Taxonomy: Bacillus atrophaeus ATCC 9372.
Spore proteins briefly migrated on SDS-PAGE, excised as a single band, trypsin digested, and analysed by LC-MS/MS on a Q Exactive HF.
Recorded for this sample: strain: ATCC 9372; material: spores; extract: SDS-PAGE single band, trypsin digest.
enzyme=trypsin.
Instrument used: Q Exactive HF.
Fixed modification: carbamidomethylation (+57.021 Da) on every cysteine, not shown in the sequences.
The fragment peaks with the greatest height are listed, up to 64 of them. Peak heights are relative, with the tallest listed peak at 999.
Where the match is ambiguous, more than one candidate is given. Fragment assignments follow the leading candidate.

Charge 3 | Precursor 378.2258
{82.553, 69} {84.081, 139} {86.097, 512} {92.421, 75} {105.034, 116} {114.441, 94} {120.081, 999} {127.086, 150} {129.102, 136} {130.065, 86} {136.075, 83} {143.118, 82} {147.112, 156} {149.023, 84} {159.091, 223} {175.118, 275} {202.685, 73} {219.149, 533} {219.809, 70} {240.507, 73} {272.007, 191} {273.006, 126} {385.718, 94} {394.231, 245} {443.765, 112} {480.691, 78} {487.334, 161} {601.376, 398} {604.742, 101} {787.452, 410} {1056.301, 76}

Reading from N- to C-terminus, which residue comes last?
R, arginine.

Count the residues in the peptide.
9 residues in total.

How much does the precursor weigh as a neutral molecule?
It comes to 1131.656 Da, via (m/z − 1.00728) × 3.

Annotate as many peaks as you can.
{"imm(K-17)": 84.08, "imm(L/I)": 86.10, "imm(F)": 120.08, "imm(W)": 159.09, "y1": 175.12, "a2": 219.15, "y6-17^2": 385.72, "y6^2": 394.23, "y7^2": 443.77, "y4": 487.33, "y5": 601.38, "y6": 787.45}

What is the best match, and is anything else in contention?
VFVWNAIKR
ID confidence: confident

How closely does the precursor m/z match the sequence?
A theoretical m/z of 378.2257 puts the error at +0.2 ppm.